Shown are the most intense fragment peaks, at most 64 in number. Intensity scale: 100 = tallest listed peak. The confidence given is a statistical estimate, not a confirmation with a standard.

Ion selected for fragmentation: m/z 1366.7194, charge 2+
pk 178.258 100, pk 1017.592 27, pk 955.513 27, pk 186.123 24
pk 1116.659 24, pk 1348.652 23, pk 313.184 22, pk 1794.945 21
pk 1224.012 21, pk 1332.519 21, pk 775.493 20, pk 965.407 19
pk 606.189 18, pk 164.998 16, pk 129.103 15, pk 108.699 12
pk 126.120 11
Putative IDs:
#1 NVVPASASVIAEDAEYVLFNVHLFK 60%
Assigned peaks: 1017.592: y8, 1116.659: y9, 313.184: b3, 129.103: y1-H2O, 186.123: a2

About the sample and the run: Experimental condition: organism: Saccharomyces cerevisiae. Enzyme: trypsin. Fragment ions were generated by HCD.